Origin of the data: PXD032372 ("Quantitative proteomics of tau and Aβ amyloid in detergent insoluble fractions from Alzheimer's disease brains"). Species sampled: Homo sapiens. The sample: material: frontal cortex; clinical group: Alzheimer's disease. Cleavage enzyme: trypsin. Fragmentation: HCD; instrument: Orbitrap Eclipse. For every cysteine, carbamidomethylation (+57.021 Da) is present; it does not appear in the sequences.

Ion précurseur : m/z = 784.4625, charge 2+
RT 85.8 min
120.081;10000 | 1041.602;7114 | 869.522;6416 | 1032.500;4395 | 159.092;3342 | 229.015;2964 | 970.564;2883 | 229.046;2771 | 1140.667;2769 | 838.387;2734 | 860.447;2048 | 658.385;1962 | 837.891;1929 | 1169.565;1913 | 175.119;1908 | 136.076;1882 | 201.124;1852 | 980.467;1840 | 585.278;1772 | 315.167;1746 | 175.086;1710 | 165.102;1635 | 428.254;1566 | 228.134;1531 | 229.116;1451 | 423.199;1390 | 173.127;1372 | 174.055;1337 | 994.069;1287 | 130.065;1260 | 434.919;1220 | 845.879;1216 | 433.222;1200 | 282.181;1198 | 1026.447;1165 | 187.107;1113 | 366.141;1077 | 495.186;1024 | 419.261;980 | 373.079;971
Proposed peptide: ISVQVATPALNLSVR (90%)
Mods: none | Theoretical neutral mass: 1566.9093 Da | Error: +0.7 ppm | Explained intensity: 32% | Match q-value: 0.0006 | Precursor neutral mass: 1566.910 Da | Order not shown by the fragments: I1-S2, V3-Q4, P8-V14
Assigned peaks: 175.119 [y1], 869.522 [y8], 970.564 [y9], 1041.602 [y10], 1140.667 [y11], 201.124 [b2], 428.254 [b4], 282.181 [b3-H2O], 173.127 [a2], 315.167 [int. SVQ]